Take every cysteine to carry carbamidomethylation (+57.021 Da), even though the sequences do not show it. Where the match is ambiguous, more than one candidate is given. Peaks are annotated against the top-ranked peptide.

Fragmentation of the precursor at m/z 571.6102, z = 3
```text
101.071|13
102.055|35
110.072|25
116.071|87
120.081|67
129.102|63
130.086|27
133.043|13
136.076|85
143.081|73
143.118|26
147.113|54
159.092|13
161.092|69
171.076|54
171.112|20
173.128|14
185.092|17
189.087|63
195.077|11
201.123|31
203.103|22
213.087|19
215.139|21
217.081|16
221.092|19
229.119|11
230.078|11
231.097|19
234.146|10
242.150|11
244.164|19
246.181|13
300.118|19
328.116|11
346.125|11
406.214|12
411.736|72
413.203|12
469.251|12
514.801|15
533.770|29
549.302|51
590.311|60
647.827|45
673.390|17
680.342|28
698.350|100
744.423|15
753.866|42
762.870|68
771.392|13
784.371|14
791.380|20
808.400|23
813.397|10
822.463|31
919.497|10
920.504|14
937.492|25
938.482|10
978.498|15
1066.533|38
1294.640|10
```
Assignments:
y1	147.113
y2	246.181
y3	406.214
y6	822.463
y6(2+)	411.736
y7	937.492
y7(2+)	469.251
y8	1066.533
y8(2+)	533.770
y9(2+)	590.311
y10	1294.640
y10(2+)	647.827
y11(2+)	698.350
y12(2+)	762.870
y13(2+)	813.397
b2	189.087
y1-H2O	129.102
y1-NH3	130.086
y12-H2O(2+)	753.866
b2-H2O	171.076
b3-H2O	300.118
a2	161.092
internal-DI-CO	201.123
internal-TE-CO	203.103
internal-TE-H2O	213.087
internal-TD	217.081
internal-DI	229.119
internal-TE	231.097
internal-ETD-H2O	328.116
internal-ETD	346.125
imm. E	102.055
imm. F	120.081
imm. C(cam)	133.043
Peptide call: STETDIEDFRLCVK
Certainty: 99%
Elemental formula: C72H117N19O27S; Mass error: +0.0 ppm; Share of listed intensity explained: 61%; Backbone bonds with an ion: 11 of 13; Measured neutral mass: 1711.809 Da

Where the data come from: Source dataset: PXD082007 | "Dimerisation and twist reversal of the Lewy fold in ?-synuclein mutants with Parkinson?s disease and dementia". The biological material was derived from Homo sapiens. Experimental condition: material: brain; extract: sarkosyl-insoluble fraction; method: label-free LC-MS/MS, Q Exactive Plus. Digestion of the proteins employed trypsin. How were the ions fragmented? By HCD.